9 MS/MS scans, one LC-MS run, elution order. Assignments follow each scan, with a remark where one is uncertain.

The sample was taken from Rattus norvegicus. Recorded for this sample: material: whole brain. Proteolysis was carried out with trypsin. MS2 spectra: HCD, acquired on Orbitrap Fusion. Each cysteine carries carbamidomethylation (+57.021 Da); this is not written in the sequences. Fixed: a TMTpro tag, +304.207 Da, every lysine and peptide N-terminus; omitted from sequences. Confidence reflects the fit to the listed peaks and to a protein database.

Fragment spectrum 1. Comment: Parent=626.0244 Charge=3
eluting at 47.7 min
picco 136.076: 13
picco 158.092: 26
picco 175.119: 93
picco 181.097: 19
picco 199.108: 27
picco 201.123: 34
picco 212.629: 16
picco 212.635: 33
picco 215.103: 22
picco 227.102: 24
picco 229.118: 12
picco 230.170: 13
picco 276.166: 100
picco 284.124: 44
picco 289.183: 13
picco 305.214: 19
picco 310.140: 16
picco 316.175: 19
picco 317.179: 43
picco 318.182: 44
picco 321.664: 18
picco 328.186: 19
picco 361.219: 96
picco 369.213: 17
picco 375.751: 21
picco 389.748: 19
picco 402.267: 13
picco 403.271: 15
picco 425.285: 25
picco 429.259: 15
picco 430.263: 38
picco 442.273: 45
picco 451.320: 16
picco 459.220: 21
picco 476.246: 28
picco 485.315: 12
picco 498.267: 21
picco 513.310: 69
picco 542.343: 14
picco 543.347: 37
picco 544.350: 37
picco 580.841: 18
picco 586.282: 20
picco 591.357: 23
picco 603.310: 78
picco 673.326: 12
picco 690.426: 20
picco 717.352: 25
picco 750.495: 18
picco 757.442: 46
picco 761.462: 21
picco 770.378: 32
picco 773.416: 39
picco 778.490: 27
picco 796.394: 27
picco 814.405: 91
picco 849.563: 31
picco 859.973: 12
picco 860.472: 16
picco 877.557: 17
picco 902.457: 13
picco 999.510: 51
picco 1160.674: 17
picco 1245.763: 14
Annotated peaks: 175.119 y(1), 276.166 y(2), 603.310 y(5), 773.416 y(7), 902.457 y(8), 999.510 y(9), 778.490 b(4), 389.748 b(4)²⁺, 877.557 b(5), 1160.674 b(8), 580.841 b(8)²⁺, 158.092 y(1)-NH3, 586.282 y(5)-NH3, 591.357 b(2)-NH3, 690.426 b(3)-NH3, 761.462 b(4)-NH3, 750.495 a(4), 849.563 a(5), 284.124 internal-PEG, 318.182 internal-FVA, 369.213 internal-GIPT, 305.214 whole tag
ID: RFVAVPEGIPTETR [0.99]
Modified residues: only the fixed ones
Monoisotopic mass: 1875.0539 Da
Error: -1.3 ppm
Species: Rattus norvegicus

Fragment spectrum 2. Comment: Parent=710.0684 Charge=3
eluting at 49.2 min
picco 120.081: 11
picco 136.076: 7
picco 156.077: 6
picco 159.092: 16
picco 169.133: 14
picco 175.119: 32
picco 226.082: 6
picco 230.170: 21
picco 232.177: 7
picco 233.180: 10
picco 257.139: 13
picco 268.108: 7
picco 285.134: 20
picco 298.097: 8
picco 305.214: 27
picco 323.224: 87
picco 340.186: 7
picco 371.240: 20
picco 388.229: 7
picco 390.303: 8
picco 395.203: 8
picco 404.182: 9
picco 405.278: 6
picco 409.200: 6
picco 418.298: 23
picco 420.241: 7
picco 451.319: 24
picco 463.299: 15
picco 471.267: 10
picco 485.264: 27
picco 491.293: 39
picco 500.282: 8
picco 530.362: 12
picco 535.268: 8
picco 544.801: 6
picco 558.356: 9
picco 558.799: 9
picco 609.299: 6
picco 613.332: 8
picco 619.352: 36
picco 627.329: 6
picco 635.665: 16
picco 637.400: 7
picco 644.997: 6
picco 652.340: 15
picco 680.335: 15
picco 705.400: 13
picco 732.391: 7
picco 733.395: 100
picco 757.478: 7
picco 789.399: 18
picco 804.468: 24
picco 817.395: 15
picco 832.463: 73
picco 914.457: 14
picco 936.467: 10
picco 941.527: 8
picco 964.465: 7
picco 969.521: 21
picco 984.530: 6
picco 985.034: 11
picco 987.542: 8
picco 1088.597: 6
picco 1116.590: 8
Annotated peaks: 175.119 y(1), 371.240 y(3), 500.282 y(4), 914.457 y(8), 418.298 b(1), 757.478 b(4), 390.303 a(1), 305.214 whole tag
ID: LPLEVTTRPSTEEPVR [0.90]
Modified residues: only the fixed ones
Monoisotopic mass: 2127.1860 Da
Error: -1.2 ppm

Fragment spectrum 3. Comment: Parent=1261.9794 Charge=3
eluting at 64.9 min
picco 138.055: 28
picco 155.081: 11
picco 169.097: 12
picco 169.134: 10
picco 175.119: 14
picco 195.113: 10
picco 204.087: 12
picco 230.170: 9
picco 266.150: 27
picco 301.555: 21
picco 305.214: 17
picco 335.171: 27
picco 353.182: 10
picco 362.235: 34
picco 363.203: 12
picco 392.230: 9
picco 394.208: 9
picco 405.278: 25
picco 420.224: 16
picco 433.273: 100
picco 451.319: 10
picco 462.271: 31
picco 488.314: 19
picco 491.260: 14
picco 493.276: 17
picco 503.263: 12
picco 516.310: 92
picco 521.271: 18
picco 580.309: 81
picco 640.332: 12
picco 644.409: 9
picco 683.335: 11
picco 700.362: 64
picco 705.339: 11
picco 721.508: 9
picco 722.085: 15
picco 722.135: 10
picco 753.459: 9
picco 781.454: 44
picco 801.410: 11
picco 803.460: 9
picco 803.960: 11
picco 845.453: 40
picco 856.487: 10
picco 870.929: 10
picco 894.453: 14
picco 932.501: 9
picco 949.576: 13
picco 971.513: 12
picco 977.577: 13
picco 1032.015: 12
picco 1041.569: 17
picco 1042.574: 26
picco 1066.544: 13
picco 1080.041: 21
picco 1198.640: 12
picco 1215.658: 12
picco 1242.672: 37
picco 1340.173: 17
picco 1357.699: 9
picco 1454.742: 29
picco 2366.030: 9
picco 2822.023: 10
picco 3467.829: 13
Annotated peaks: 175.119 y(1), 700.362 y(6), 801.410 y(7), 971.513 y(9), 1242.672 y(12), 1357.699 y(13), 1454.742 y(14), 362.235 b(1), 433.273 b(2), 580.309 b(3), 845.453 b(6), 1041.569 b(8), 683.335 y(6)-NH3, 516.310 b(3)-CH4SO, 781.454 b(6)-CH4SO, 977.577 b(8)-CH4SO, 405.278 a(2), 266.150 internal-PPA, 353.182 internal-PPGT, 363.203 internal-PPAP, 394.208 internal-PGPAA, 420.224 internal-PAPPG, 462.271 internal-PPAPV, 491.260 internal-PPGPAA, 521.271 internal-PPGTPA, 305.214 whole tag
ID: GAM(ox)PPAPVPPGTPAPPGPAAM(ox)MPDGTLGLTPPTTER [0.45]; alternatively GAM(ox)PPAPVPPGTPAPPGPAAMM(ox)PDGTLGLTPPTTER [0.45]
The fragments leave the site open.

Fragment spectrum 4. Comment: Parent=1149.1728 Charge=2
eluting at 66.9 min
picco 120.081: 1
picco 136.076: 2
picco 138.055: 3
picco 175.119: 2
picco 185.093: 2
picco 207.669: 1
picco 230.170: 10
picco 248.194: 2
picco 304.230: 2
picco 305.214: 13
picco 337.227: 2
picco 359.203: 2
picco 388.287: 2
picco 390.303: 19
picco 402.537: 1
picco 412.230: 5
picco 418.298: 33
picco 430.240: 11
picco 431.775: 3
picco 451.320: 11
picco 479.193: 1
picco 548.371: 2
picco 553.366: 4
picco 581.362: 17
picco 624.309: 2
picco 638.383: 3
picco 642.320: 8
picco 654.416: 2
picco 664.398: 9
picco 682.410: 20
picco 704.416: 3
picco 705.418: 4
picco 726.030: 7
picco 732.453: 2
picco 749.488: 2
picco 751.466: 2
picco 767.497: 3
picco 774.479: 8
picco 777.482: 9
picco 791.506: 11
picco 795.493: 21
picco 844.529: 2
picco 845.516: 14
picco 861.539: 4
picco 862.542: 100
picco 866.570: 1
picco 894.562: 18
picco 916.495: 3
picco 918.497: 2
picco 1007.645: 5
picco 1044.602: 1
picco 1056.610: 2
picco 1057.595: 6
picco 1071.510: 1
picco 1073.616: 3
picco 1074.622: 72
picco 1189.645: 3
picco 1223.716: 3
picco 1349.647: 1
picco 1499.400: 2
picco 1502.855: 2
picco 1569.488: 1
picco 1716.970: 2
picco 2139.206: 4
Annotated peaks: 451.320 y(1), 791.506 y(4), 862.542 y(5), 1074.622 y(7), 1189.645 y(8), 1502.855 y(11), 1716.970 y(13), 418.298 b(1), 581.362 b(2), 682.410 b(3), 795.493 b(4), 894.562 b(5), 1007.645 b(6), 1223.716 b(8), 774.479 y(4)-NH3, 844.529 y(5)-H2O, 845.516 y(5)-NH3, 1056.610 y(7)-H2O, 1057.595 y(7)-NH3, 664.398 b(3)-H2O, 777.482 b(4)-H2O, 390.303 a(1), 553.366 a(2), 654.416 a(3), 767.497 a(4), 866.570 a(5), 185.093 internal-PS, 412.230 internal-APSR, 624.309 internal-PDAPSR, 136.076 Y immonium, 305.214 whole tag
ID: LYTLVLTDPDAPSRK [0.99]
Modified residues: only the fixed ones
Monoisotopic mass: 2296.3288 Da
Error: +1.0 ppm
Species: Rattus norvegicus

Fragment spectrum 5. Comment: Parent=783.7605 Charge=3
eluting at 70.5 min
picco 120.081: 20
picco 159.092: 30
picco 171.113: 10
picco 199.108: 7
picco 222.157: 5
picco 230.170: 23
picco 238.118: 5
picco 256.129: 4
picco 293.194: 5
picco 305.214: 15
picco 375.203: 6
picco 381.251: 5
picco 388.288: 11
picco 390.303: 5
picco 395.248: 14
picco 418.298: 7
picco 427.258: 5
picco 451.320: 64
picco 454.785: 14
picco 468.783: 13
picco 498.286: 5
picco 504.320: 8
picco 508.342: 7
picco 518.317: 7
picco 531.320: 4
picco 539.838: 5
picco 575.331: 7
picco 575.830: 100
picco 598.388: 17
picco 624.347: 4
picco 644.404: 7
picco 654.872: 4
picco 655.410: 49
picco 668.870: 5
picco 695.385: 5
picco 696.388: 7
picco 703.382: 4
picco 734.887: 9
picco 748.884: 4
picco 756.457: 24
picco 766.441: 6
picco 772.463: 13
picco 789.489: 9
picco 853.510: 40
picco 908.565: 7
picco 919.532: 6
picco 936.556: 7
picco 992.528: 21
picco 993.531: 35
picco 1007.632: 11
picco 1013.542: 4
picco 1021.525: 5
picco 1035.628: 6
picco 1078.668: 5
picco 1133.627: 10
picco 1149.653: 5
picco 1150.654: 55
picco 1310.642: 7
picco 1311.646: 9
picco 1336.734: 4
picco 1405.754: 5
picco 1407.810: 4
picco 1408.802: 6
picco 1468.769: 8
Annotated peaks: 451.320 y(1), 598.388 y(2), 655.410 y(3), 756.457 y(4), 853.510 y(5), 427.258 y(5)²⁺, 1013.542 y(6), 789.489 b(4), 395.248 b(4)²⁺, 936.556 b(5), 468.783 b(5)²⁺, 1035.628 b(6), 518.317 b(6)²⁺, 1150.654 b(7), 575.830 b(7)²⁺, 1336.734 b(8), 668.870 b(8)²⁺, 748.884 b(9)²⁺, 531.320 b(2)-NH3, 644.404 b(3)-NH3, 772.463 b(4)-NH3, 919.532 b(5)-NH3, 1133.627 b(7)-NH3, 908.565 a(5), 1007.632 a(6), 171.113 internal-PT-CO, 199.108 internal-PT, 238.118 internal-PTG-H2O, 256.129 internal-PTG, 375.203 internal-QFV, 120.081 F immonium, 159.092 W immonium, 305.214 whole tag
ID: RSIQFVDWCPTGFK [0.99]
Modified residues: only the fixed ones
Monoisotopic mass: 2348.2597 Da
Error: +0.0 ppm

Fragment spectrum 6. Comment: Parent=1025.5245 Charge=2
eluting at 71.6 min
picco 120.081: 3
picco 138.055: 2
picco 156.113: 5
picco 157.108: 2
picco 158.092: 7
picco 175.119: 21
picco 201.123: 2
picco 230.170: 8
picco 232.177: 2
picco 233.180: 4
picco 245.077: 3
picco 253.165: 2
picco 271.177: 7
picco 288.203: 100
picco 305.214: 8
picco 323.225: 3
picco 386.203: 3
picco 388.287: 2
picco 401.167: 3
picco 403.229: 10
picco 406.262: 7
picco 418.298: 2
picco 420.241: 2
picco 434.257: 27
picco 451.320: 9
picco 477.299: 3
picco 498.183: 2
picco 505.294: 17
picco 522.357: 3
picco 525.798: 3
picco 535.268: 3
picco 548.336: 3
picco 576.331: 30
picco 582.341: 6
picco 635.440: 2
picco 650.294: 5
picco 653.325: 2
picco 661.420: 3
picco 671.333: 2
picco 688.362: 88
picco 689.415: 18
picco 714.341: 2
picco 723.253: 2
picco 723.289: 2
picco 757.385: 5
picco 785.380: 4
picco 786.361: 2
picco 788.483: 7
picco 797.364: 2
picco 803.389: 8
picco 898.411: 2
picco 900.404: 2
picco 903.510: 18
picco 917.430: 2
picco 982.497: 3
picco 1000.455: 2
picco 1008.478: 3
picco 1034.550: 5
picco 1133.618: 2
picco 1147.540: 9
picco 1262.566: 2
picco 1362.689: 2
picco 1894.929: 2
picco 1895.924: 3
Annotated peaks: 175.119 y(1), 288.203 y(2), 403.229 y(3), 688.362 y(6), 803.389 y(7), 917.430 y(8), 1147.540 y(10), 1262.566 y(11), 434.257 b(1), 505.294 b(2), 576.331 b(3), 689.415 b(4), 788.483 b(5), 903.510 b(6), 1034.550 b(7), 1133.618 b(8), 1362.689 b(10), 157.108 y(1)-H2O, 158.092 y(1)-NH3, 271.177 y(2)-NH3, 386.203 y(3)-NH3, 671.333 y(6)-NH3, 785.380 y(7)-H2O, 786.361 y(7)-NH3, 900.404 y(8)-NH3, 406.262 a(1), 477.299 a(2), 548.336 a(3), 661.420 a(4), 245.077 internal-ED, 401.167 internal-DGVE, 305.214 whole tag
ID: EAALVDMVNDGVEDLR [0.99]
Modified residues: only the fixed ones
Monoisotopic mass: 2049.0373 Da
Error: -1.4 ppm

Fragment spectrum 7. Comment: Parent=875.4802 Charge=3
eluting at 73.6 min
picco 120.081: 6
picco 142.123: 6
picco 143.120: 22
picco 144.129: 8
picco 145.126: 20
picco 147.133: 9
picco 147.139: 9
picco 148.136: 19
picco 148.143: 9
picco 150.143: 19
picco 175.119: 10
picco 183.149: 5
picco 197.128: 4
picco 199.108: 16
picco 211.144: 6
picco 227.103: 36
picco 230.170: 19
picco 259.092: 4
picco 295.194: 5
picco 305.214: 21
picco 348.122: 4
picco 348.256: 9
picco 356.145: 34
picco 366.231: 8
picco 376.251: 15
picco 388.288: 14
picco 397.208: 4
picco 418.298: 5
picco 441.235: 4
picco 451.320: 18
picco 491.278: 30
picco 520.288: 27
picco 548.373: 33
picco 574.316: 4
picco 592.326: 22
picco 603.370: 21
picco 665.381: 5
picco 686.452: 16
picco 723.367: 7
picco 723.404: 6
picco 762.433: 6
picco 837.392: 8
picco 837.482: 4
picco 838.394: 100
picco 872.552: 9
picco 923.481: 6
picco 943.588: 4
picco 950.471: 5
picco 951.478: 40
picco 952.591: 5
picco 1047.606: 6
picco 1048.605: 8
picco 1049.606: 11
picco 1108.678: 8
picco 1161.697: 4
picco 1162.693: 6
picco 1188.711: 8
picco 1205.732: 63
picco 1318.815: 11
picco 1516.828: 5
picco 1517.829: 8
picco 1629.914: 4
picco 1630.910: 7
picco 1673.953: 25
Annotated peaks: 175.119 y(1), 520.288 y(4), 952.591 y(5), 1108.678 y(7), 1205.732 y(8), 603.370 y(8)²⁺, 1318.815 y(9), 1673.953 y(12), 837.482 y(12)²⁺, 376.251 b(1), 491.278 b(2), 592.326 b(3), 723.367 b(4), 838.394 b(5), 951.478 b(6), 1188.711 y(8)-NH3, 574.316 b(3)-H2O, 348.256 a(1), 923.481 a(6), 183.149 internal-LP-CO, 199.108 internal-PE-CO, 211.144 internal-LP, 227.103 internal-PE, 259.092 internal-EE, 348.122 internal-DTM, 356.145 internal-PEE, 397.208 internal-ELPG, 686.452 internal-PGVK, 120.081 F immonium, 305.214 whole tag
ID: ADTMDLPEELPGVKPFTR [0.99]
Modified residues: only the fixed ones
Monoisotopic mass: 2623.4177 Da
Error: +0.4 ppm
Species: Rattus norvegicus

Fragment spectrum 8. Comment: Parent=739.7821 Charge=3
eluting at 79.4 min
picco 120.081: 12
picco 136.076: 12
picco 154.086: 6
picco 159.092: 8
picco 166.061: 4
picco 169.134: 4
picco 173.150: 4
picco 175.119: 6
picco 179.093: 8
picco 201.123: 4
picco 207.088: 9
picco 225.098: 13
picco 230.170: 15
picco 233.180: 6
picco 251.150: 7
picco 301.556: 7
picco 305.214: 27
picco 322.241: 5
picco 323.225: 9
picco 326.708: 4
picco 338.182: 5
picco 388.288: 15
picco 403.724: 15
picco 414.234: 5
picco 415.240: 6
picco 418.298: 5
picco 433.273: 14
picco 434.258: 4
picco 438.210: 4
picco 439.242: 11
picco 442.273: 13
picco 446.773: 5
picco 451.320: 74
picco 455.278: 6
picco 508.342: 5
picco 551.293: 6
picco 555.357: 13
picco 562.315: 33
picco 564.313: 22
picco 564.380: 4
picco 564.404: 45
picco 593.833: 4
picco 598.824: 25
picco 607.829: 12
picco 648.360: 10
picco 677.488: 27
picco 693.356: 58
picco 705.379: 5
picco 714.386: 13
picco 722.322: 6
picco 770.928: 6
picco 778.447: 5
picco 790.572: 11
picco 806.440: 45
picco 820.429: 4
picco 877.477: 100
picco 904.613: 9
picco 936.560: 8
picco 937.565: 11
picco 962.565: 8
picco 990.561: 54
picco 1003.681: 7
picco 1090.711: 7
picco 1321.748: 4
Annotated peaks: 451.320 y(1), 564.404 y(2), 677.488 y(3), 790.572 y(4), 904.613 y(5), 1003.681 y(6), 1090.711 y(7), 433.273 b(1), 562.315 b(2), 693.356 b(3), 806.440 b(4), 877.477 b(5), 990.561 b(6), 564.313 b(7)²⁺, 607.829 b(8)²⁺, 714.386 b(10)²⁺, 770.928 b(11)²⁺, 598.824 b(8)-H2O²⁺, 648.360 b(9)-H2O²⁺, 705.379 b(10)-H2O²⁺, 778.447 a(4), 962.565 a(6), 207.088 internal-HS-H2O, 225.098 internal-HS, 251.150 internal-IH, 338.182 internal-IHS, 414.234 internal-SVNL, 438.210 internal-HSVN, 305.214 whole tag
ID: QEMIAIHSVNLLLK [0.99]
Modified residues: only the fixed ones
Monoisotopic mass: 2216.3212 Da
Error: +1.5 ppm
Species: Rattus norvegicus

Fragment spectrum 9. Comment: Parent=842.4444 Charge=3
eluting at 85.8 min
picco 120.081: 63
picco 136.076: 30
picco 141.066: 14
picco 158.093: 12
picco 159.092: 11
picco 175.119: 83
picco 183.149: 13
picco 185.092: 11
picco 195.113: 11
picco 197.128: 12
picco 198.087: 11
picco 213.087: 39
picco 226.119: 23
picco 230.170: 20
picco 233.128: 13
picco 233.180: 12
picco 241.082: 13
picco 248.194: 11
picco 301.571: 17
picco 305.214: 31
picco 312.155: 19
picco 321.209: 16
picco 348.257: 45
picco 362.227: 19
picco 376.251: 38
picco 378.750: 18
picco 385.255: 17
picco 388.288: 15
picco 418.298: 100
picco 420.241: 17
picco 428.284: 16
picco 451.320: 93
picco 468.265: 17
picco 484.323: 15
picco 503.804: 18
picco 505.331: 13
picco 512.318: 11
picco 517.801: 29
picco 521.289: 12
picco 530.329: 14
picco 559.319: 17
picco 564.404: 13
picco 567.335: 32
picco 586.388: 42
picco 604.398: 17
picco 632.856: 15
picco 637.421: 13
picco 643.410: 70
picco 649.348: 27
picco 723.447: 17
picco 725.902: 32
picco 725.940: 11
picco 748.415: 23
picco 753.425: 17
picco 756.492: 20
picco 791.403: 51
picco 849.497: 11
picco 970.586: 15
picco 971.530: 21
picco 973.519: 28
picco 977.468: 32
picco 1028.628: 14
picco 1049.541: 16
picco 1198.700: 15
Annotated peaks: 175.119 y(1), 418.298 b(1), 643.410 b(3), 756.492 b(4), 970.586 b(6), 158.093 y(1)-NH3, 136.076 Y immonium, 305.214 whole tag
ID: LPQLVDM(ox)AAQIADGMAYIER [0.75]; alternatively LPQLVDMAAQIADGM(ox)AYIER [0.15]
The fragments leave the site open.
Species: Rattus norvegicus